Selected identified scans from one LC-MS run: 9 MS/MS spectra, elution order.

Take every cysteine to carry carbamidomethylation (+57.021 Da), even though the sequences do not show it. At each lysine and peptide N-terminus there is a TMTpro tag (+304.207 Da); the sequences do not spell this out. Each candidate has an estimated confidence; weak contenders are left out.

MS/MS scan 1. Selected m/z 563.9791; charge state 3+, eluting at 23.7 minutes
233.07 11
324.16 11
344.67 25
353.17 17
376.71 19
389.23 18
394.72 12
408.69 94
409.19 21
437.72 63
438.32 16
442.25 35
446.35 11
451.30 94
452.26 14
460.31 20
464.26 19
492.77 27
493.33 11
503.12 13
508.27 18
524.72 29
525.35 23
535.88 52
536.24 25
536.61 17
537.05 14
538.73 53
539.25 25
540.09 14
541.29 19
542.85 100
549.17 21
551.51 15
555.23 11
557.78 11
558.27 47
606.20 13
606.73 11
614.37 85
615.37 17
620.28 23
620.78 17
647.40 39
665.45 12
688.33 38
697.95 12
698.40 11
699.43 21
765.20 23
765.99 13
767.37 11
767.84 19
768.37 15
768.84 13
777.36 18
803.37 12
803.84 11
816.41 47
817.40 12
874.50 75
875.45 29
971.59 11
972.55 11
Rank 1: HVM(+15.99)QPYYK (99%)
Calculated mass: 1688.9205 Da | Cleavages seen: 7 of 7 | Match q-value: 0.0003 | Source protein: DNA-dependent protein kinase catalytic subunit (PRKDC, P78527) | Species: Homo sapiens | Stretches of unproven order: none
Fragment ions:
* 408.69 = b4^2
* 451.30 = y1
* 614.37 = y2
* 874.50 = y4
* 437.72 = y4^2
* 538.73 = b6^2
* 816.41 = b4
* 558.27 = parent-18^3
* 688.33 = b3
* 442.25 = b1
* 875.45 = y4 13C
* 344.67 = b3^2
* 620.28 = b7^2
* 541.29 = b2
* 389.23 = y3^2
* 777.36 = y3
* 615.37 = y2 13C
* 452.26 = y1 13C
* 817.40 = b4 13C

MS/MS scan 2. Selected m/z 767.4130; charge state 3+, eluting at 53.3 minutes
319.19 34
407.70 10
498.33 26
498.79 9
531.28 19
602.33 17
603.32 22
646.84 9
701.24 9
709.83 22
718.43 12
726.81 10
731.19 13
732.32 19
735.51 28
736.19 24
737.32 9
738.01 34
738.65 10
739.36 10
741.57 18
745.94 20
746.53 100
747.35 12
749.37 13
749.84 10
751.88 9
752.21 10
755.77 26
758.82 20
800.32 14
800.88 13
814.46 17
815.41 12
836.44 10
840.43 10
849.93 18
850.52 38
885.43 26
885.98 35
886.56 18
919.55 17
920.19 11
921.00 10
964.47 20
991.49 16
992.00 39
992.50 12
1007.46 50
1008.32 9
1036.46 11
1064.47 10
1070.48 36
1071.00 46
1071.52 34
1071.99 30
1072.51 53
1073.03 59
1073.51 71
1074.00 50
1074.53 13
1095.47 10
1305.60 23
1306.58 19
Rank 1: GNSKPLSCFVAPDSGR (90%)
Calculated mass: 2299.2240 Da | Cleavages seen: 7 of 15 | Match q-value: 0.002 | Source protein: DENN domain-containing protein 1C (DENND1C, Q8IV53) | Species: Homo sapiens | Stretches of unproven order: G1-K4, P5-L6, S7-C8, P12-D13, S14-R16
Fragment ions:
* 992.00 = b13^2
* 885.98 = b11^2
* 319.19 = y3
* 498.33 = b4^2
* 1305.60 = y12
* 1306.58 = y12 13C
* 531.28 = y5
* 849.93 = b10^2
* 602.33 = y6
* 800.32 = b9^2
* 1095.47 = y10
* 726.81 = b8^2
* 701.24 = y7

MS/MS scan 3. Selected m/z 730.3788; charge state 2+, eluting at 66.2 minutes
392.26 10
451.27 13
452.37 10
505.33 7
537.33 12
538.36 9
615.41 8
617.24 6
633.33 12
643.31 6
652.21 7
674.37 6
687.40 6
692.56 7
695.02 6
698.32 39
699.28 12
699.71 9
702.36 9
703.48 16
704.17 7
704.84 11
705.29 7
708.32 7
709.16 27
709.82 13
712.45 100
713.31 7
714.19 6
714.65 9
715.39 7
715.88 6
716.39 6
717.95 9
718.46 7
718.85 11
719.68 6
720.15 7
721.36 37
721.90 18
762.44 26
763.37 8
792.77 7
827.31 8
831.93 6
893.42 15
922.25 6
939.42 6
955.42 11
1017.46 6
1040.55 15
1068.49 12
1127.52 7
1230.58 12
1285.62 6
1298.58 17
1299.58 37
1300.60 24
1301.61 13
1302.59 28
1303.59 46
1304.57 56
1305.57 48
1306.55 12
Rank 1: SLQEMFSGTR (99%)
Calculated mass: 1458.7462 Da | Cleavages seen: 8 of 9 | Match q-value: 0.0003 | Source protein: DNA-directed RNA polymerase, mitochondrial (POLRMT, O00411) | Species: Homo sapiens | Stretches of unproven order: G8-T9
Fragment ions:
* 698.32 = y6
* 721.36 = parent-18^2
* 762.44 = b4
* 1040.55 = b6
* 893.42 = b5
* 633.33 = b3
* 1068.49 = y9
* 699.28 = y6 13C
* 955.42 = y8
* 392.26 = b1
* 827.31 = y7
* 615.41 = b3-18
* 763.37 = b4 13C
* 1127.52 = b7
* 505.33 = b2
* 1285.62 = b9

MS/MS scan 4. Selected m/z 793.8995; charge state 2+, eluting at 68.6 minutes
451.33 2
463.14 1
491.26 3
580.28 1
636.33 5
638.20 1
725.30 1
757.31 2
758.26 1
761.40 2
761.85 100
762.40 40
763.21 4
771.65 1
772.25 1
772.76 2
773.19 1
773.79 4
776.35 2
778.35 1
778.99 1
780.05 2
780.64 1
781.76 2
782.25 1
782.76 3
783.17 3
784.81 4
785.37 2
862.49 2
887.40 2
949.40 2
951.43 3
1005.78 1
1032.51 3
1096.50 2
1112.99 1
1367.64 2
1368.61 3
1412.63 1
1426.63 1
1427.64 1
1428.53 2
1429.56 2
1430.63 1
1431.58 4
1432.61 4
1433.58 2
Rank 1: WM(+15.99)SPESINFR (90%)
Calculated mass: 1585.7884 Da | Cleavages seen: 5 of 9 | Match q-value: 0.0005 | Source protein: Protein-tyrosine kinase 2-beta (PTK2B, Q14289) | Species: Homo sapiens | Stretches of unproven order: P4-E5, S6-F9
Fragment ions:
* 636.33 = y5
* 784.81 = parent-18^2
* 951.43 = b5
* 491.26 = b1
* 1096.50 = y9
* 949.40 = y8
* 862.49 = y7
* 1412.63 = b9

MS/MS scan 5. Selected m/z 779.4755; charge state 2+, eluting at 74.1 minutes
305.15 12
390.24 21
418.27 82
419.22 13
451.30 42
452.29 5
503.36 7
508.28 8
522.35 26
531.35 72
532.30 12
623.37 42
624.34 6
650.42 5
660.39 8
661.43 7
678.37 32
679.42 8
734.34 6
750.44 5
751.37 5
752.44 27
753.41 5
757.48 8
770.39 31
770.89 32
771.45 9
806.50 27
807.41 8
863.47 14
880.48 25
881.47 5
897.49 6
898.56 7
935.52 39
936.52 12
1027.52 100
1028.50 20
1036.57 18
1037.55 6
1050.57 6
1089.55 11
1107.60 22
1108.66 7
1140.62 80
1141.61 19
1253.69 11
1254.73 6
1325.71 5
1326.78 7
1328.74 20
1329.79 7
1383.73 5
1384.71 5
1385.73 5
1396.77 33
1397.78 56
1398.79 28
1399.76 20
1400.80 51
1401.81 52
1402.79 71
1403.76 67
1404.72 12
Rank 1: LLFLGSDGK (95%)
Calculated mass: 1556.9423 Da | Cleavages seen: 6 of 8 | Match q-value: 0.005 | Source protein: Serine/threonine-protein kinase SMG1 (SMG1, Q96Q15) | Species: Homo sapiens | Stretches of unproven order: L4-S6
Fragment ions:
* 1027.52 = y7
* 418.27 = b1
* 1140.62 = y8
* 531.35 = b2
* 623.37 = y3
* 451.30 = y1
* 935.52 = b6
* 678.37 = b3
* 770.39 = parent-18^2
* 880.48 = y6
* 1107.60 = b8
* 390.24 = a1
* 1028.50 = y7 13C
* 1141.61 = y8 13C
* 863.47 = y6-17
* 419.22 = b1 13C
* 532.30 = b2 13C
* 936.52 = b6 13C
* 1089.55 = b8-18
* 679.42 = b3 13C
* 508.28 = y2
* 660.39 = b3-18
* 1108.66 = b8 13C
* 503.36 = a2
* 1050.57 = b7
* 624.34 = y3 13C
* 650.42 = a3
* 452.29 = y1 13C
* 881.47 = y6 13C
* 750.44 = y5-17

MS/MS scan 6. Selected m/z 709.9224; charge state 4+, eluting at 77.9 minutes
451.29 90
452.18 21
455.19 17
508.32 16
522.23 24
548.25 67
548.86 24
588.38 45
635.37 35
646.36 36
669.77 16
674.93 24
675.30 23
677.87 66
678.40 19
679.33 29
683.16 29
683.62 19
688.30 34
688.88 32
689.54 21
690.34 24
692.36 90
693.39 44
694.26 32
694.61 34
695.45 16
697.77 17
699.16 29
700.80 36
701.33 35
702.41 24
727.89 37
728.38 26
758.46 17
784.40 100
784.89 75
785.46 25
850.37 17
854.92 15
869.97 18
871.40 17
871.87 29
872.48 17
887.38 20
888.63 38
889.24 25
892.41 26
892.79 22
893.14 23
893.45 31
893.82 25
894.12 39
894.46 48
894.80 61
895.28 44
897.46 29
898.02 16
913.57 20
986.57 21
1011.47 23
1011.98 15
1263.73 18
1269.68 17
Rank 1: GISTKPVYIPEVELNHK (99%)
Calculated mass: 2835.6680 Da | Cleavages seen: 8 of 16 | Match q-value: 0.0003 | Source protein: E3 ubiquitin/ISG15 ligase TRIM25 (TRIM25, Q14258) | Species: Homo sapiens | Stretches of unproven order: G1-K5, P6-V7, P10-E11, V12-E13, L14-N15
Fragment ions:
* 784.40 = b9^2
* 451.29 = y1
* 692.36 = y9^2
* 588.38 = y2
* 727.89 = b8^2
* 646.36 = b7^2
* 635.37 = y8^2
* 897.46 = b11^2
* 871.87 = y12^2
* 1011.47 = b13^2
* 452.18 = y1 13C
* 1269.68 = y8

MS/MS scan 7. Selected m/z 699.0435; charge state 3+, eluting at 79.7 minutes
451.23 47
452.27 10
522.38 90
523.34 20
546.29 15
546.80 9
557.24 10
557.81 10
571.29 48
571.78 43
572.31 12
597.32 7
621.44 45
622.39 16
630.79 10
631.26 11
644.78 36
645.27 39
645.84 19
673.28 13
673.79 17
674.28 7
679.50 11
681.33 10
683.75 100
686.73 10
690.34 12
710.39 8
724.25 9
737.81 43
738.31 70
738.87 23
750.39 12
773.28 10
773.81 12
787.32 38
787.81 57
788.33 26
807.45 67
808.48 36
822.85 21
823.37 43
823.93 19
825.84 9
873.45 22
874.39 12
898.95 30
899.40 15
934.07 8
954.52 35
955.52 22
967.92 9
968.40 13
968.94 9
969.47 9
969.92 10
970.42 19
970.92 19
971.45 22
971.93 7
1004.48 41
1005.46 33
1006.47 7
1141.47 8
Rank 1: EYIYMHFGEVAK (99%)
Calculated mass: 2094.1105 Da | Cleavages seen: 10 of 11 | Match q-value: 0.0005 | Source protein: Kelch-like ECH-associated protein 1 (KEAP1, Q14145) | Species: Homo sapiens | Stretches of unproven order: E1-Y2
Fragment ions:
* 522.38 = y2
* 738.31 = b9^2
* 807.45 = y5
* 787.81 = b10^2
* 571.29 = b6^2
* 451.23 = y1
* 621.44 = y3
* 823.37 = b11^2
* 1004.48 = b5
* 645.27 = b7^2
* 808.48 = y5 13C
* 954.52 = y6
* 1005.46 = b5 13C
* 873.45 = b4
* 955.52 = y6 13C
* 523.34 = y2 13C
* 673.79 = b8^2
* 622.39 = y3 13C
* 546.29 = y7^2
* 750.39 = y4 or y10^2
* 874.39 = b4 13C
* 452.27 = y1 13C
* 710.39 = b3
* 1141.47 = b6
* 597.32 = b2

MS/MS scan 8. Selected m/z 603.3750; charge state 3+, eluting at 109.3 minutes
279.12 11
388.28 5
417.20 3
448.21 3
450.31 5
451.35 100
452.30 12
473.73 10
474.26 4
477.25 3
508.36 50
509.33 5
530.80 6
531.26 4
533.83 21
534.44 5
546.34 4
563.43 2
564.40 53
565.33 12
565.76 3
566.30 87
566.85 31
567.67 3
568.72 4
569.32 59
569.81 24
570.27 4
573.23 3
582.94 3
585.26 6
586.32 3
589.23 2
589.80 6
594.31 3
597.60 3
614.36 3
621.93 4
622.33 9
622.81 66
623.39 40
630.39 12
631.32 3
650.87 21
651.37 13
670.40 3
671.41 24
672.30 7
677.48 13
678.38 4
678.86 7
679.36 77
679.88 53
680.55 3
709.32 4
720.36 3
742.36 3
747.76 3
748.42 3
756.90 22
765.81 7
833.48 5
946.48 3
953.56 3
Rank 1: SQAEIINALLK (90%)
Calculated mass: 1807.1064 Da | Cleavages seen: 7 of 10 | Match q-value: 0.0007 | Source protein: HEAT repeat-containing protein 3 (HEATR3, Q7Z4Q2) | Species: Homo sapiens | Stretches of unproven order: S1-E4
Fragment ions:
* 451.35 = y1
* 566.30 = b8^2
* 679.36 = b10^2
* 622.81 = b9^2
* 564.40 = y2
* 677.48 = y3
* 452.30 = y1 13C
* 565.33 = y2 13C
* 473.73 = b6^2
* 833.48 = b5
* 678.38 = y3 13C
* 748.42 = y4
* 946.48 = b6
* 720.36 = b4
* 563.43 = a3

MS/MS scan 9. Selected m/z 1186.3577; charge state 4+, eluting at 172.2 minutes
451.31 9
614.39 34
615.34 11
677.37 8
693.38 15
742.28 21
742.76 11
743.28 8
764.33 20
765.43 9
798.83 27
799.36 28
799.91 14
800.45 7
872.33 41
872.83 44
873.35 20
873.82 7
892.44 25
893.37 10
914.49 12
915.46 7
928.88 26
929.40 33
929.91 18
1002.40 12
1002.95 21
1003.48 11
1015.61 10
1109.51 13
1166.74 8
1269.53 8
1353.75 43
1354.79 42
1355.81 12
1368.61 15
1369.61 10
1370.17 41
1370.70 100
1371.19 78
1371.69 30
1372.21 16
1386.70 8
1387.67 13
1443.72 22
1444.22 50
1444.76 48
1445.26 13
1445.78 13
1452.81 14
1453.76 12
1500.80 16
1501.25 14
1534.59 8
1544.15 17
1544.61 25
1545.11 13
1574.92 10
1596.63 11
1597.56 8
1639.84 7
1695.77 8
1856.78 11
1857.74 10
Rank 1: ECVAQGCCVDLFLFPNQYVDVATLSVVPQLTGGSVYK (90%)
Calculated mass: 4741.4091 Da | Cleavages seen: 16 of 36 | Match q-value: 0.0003 | Source protein: Protein transport protein Sec24C (SEC24C, P53992) | Species: Homo sapiens | Stretches of unproven order: E1-V3, G6-C7, D10-L11, P15-V26, P28-L30, G32-V35
Fragment ions:
* 1370.70 = y23^2
* 1444.22 = y24^2
* 1353.75 = y10
* 1354.79 = y10 13C
* 872.33 = b12^2
* 614.39 = y2
* 892.44 = b5
* 764.33 = b4
* 1500.80 = y25^2
* 1368.61 = b9
* 693.38 = b3
* 1452.81 = y11
* 1109.51 = b7
* 914.49 = y6
* 1453.76 = y11 13C
* 615.34 = y2 13C
* 1596.63 = b11
* 1856.78 = b13
* 1857.74 = b13 13C
* 893.37 = b5 13C
* 1015.61 = y7
* 1369.61 = b9 13C
* 451.31 = y1
* 765.43 = b4 13C
* 677.37 = y10^2
* 1597.56 = b11 13C
* 1695.77 = b27^2
* 1269.53 = b8
* 915.46 = y6 13C

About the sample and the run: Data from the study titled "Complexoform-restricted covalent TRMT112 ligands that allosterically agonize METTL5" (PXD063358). Sample organism: Homo sapiens. Sample conditions: strain: Ramos; material: cells; extract: streptavidin enrichment of probe-labelled proteins (protein-directed ABPP); method: TMT multiplex, MS3, Orbitrap; multiplexed conditions: DMSO or competitors FWG-1A, FWG-1B, FWG-2A, FWG-2B (50 µM, 3 h) followed by alkyne probes FWG-3A, FWG-3B, FWG-4A, FWG-4B (10 µM, 1 h); fraction: 09. Proteins were digested with trypsin. The spectra were recorded with CID fragmentation. Fragments were measured at unit resolution, so match them within 0.5 m/z.